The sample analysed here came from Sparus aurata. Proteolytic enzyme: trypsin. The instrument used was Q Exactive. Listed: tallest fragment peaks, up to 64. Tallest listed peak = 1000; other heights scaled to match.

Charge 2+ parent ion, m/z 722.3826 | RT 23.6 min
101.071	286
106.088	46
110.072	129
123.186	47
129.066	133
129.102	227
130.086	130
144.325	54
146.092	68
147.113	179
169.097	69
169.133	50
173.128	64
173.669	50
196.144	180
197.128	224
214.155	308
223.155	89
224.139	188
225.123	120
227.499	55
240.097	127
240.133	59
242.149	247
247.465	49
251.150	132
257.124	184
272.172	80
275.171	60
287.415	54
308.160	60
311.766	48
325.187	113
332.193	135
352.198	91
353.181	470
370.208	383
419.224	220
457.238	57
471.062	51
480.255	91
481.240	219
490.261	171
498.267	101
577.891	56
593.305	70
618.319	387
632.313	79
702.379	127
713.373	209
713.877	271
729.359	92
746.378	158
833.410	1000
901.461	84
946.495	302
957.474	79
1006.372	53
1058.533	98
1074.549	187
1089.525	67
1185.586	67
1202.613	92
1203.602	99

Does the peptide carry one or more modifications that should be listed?
Nope.

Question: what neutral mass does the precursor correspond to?
1442.751 Da, the result of (m/z minus 1.00728) times 2.

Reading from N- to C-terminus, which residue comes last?
K, lysine.

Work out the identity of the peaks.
{"y10": 833.410, "b3-NH3": 353.181, "y8": 618.319, "b3": 370.208, "a2": 214.155, "y11": 946.495, "a1": 101.071, "p-H2O(2+) iso1": 713.877, "b2": 242.149, "y1-H2O": 129.102, "y5": 419.224, "b4-NH3": 481.240, "p-H2O(2+)": 713.373, "b2-H2O": 224.139, "y12": 1074.549, "internal-QQ": 257.124, "y1": 147.113, "y6": 490.261, "y9": 746.378, "y4": 332.193, "internal-GA": 129.066, "y1-NH3": 130.086, "b2-NH3": 225.123, "b4": 498.267, "y13": 1202.613, "y9-NH3": 729.359, "b4-H2O": 480.255, "b3-H2O": 352.198, "y13-NH3": 1185.586, "y3": 275.171, "internal-QQIS": 457.238}

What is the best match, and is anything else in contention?
QLQQISQGAASGGAK
Confidence in the match: very high, 99%

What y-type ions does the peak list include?
y1, y3, y4, y5, y6, y8, y9, y10, y11, y12 and y13.

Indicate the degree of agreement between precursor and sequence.
Referenced to the computed m/z of 722.3812, the error is +2.0 ppm.

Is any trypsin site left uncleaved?
Zero.